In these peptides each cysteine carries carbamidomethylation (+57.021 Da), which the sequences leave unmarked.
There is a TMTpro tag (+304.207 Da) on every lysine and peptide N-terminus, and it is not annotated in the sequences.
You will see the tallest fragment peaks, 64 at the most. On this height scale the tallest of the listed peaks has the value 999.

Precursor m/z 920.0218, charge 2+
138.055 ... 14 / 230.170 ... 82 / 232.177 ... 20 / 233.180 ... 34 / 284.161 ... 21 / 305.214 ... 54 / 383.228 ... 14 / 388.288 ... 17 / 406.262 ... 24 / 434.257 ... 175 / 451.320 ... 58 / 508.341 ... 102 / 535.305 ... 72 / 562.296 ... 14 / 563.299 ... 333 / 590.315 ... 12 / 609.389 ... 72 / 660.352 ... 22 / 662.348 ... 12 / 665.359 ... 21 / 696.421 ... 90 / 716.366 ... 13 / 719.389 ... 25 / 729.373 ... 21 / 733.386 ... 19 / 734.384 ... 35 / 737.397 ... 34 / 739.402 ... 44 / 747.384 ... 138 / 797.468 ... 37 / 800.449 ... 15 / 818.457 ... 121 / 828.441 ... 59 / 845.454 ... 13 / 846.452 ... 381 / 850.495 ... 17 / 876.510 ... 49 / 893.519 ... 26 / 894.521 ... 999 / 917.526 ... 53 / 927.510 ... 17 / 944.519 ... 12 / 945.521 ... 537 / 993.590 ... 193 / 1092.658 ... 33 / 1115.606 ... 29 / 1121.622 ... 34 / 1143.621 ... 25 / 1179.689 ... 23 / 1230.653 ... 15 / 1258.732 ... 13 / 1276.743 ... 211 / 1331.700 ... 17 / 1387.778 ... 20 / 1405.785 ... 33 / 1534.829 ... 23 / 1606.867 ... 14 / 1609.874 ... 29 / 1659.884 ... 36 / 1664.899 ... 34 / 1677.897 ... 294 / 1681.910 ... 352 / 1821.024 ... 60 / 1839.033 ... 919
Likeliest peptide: EEPSVVPTSTGK [99%]
Mods: only the fixed ones
Mass error: +0.4 ppm
Explained intensity: 79%
Bonds covered: 11 of 11
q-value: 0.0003
Source protein: RGD1560158 (Predicted), isoform CRA_b (Ndufaf2, A6I5J8)
Organism: Rattus norvegicus
Residues whose order the peaks leave open: none
Interpreted peaks:
894.52 → y6
1839.03 → precursor
945.52 → b6
846.45 → b5
563.30 → b2
1276.74 → y10
993.59 → y7
434.26 → b1
747.38 → b4
818.46 → a5
508.34 → y2
696.42 → y4
609.39 → y3
535.31 → a2
828.44 → b5-H2O
451.32 → y1
305.21 → whole tag
917.53 → a6
876.51 → y6-H2O
797.47 → y5
1092.66 → y8
1405.79 → y11
1143.62 → b8
719.39 → a4
406.26 → a1
1179.69 → y9
660.35 → b3
284.16 → int(PSV)
729.37 → b4-H2O
1387.78 → y11-H2O
927.51 → b6-H2O
1331.70 → b10
1230.65 → b9
383.23 → int(PSVV)
1258.73 → y10-H2O

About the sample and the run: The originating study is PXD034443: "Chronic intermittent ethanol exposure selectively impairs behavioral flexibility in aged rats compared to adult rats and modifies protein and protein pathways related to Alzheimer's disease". Sample species: Rattus norvegicus. The proteins underwent trypsin digestion. Analysis was carried out on Q Exactive HF.